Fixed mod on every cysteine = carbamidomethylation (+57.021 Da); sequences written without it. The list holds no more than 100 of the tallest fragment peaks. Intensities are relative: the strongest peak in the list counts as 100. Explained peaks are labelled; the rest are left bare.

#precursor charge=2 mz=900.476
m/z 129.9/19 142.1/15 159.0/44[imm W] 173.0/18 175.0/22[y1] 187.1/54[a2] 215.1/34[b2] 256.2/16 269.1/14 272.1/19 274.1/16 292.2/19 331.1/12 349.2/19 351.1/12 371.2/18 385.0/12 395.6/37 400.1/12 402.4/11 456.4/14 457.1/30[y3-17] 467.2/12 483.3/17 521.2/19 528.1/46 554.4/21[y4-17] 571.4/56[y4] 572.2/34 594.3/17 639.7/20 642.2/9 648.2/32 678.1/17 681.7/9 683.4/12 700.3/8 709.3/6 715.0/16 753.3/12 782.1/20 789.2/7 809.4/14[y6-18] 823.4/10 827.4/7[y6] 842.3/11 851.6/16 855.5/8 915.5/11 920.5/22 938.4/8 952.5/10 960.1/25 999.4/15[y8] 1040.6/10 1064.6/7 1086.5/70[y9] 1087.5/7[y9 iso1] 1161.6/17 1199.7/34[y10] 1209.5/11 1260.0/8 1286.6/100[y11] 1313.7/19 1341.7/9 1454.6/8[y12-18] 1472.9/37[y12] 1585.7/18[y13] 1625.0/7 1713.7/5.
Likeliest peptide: TLLWSLSGDQQPIWR (firm)
Modifications: none
Chemical formula: C83H126N22O23
Monoisotopic mass: 1798.9366 Da
Matched intensity: 41%
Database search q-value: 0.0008
Protein: Neuropilin (nrp2a, Q6T868)
Protein's organism: Danio rerio
Precursor neutral mass: 1798.937 Da

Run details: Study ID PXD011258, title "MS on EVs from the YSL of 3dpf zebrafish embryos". Source species: Danio rerio. Digestion: trypsin. Run on LTQ Orbitrap, fragmented with HCD. Expect fragment mass errors of up to 0.5 m/z.